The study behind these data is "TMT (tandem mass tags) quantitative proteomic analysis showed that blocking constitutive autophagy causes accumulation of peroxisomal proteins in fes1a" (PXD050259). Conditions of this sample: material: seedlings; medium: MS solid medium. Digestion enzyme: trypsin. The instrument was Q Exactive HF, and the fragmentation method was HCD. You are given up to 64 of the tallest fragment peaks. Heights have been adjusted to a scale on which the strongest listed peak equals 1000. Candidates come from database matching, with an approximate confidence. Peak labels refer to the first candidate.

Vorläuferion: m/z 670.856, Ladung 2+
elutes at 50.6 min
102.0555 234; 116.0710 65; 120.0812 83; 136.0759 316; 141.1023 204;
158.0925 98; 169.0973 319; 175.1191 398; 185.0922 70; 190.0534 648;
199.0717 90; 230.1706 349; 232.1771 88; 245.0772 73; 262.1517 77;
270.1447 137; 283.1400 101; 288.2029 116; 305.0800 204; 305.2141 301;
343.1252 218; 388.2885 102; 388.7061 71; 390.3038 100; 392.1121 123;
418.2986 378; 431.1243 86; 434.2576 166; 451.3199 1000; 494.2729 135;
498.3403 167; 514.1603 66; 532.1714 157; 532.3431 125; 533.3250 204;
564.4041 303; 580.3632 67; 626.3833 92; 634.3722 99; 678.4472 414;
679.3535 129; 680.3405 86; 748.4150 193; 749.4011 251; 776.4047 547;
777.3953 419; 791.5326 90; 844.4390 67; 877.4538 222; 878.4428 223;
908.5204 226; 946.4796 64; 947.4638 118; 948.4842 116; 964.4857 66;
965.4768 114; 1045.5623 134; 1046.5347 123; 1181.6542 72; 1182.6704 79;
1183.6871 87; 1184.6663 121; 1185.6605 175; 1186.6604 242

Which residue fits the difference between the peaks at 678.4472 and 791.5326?
Between the peaks lies a gap of 113.0854, matching leucine or isoleucine (L/I), for which the residue mass is 113.0841.

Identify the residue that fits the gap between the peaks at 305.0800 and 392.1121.
The step is 87.0321; serine (S) has residue mass 87.0320 and matches it.

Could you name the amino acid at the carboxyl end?
Lysine (K).

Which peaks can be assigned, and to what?
190.0534	b1
305.0800	b2
305.2141	cleaved tag
392.1121	b3
431.1243	b4-H2O
451.3199	y1
532.1714	b5-H2O
564.4041	y2
678.4472	y3
791.5326	y4

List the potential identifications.
[Acetyl]-M[Oxidation]DSGTINIK[TMTpro] - very high, 99%

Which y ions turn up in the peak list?
y1, y2, y3 and y4.

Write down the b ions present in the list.
b1, b2 and b3.

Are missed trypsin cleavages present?
None were missed.